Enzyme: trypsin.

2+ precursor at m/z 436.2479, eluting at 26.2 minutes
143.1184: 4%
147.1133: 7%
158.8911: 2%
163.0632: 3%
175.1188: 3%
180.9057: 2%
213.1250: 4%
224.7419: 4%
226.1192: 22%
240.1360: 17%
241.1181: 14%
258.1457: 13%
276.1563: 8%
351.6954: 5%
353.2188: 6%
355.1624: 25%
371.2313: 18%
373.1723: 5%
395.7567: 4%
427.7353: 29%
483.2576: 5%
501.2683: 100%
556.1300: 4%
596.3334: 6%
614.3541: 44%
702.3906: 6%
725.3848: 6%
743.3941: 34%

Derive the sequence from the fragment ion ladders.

Precursor: m/z 436.2479; charge: 2+; neutral mass: 870.481 Da.

Stepping through the y ions from the C-terminus, beginning from water plus a proton (19.018):
y1 147.1133: +128.0955 = K
y2 276.1563: +129.0430 = E
y4 501.2683: +225.1120 = maybe P + Q; order not shown
y5 614.3541: +113.0858 = L/I
y6 743.3941: +129.0400 = E
Interval from the last y ion to the full peptide (MH+): 128.09 = K

b series, read from the N-terminus, beginning at a proton (1.007):
b2 258.1457: +257.1384 = maybe E + K, or R + T; order not shown
b3 371.2313: +113.0856 = L/I
b? 725.3848: +354.1535 = an unassigned stretch
What is left from the last b ion to MH+ less water: 128.09 = K

Together the steps give KEL[gap 225.1120]EK, with each open stretch written as its mass. Mass does not tell L from I, so L stands for either.

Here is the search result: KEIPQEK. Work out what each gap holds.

225.1120 = PQ (calculated 225.111)
Peptide mass: 870.481 Da (calculated).

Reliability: 99%
Peak annotations:
147.1133  y1
226.1192  int PQ
240.1360  b2-H2O
241.1181  b2-NH3
258.1457  b2
276.1563  y2
353.2188  b3-H2O
355.1624  int PQE
371.2313  b3
427.7353  parent-NH3^2
483.2576  y4-H2O
501.2683  y4
614.3541  y5
725.3848  b6
743.3941  y6